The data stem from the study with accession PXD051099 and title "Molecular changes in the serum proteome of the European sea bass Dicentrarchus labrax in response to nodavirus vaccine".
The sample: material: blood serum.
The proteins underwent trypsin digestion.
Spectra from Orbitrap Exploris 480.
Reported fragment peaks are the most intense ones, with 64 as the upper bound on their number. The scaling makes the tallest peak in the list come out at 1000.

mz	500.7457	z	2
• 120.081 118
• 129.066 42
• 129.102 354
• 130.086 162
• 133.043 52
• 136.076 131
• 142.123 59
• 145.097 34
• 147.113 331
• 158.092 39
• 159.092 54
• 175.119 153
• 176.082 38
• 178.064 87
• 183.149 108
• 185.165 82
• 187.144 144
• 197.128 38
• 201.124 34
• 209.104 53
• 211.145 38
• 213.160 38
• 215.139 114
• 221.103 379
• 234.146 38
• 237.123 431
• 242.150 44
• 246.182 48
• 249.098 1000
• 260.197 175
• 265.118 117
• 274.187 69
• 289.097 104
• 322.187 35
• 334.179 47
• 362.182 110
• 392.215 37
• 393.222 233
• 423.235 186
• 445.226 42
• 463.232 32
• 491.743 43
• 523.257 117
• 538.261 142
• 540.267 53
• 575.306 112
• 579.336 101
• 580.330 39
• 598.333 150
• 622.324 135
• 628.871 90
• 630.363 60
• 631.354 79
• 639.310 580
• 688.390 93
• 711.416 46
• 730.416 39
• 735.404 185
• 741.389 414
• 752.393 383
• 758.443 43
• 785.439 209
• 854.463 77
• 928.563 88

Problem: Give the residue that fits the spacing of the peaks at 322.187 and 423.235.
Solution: The two peaks differ by 101.048; this matches threonine (T), residue mass 101.048.

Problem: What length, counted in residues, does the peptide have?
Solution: It has 8 residues.

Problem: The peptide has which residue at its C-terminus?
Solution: The residue is arginine (R).

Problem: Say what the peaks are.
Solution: y1 175.119, y2 322.187, y3 423.235, y4 538.261, y5 639.310, y6 752.393, y7++ 445.226, b2 249.098, b3 362.182, b4 463.232, y1-NH3 158.092, a2 221.103, prec-H2O++ 491.743, immonium F 120.081

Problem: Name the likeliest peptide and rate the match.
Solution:
1) (pyro)-QHITDTFR | very strong, 99%
Another precursor seems to contribute: TYLVMGTSK/2 at m/z 500.26, with y1 147.113, y2 234.146, b2 265.118, y4 392.215, y5 523.257, y6 622.324, y7 735.404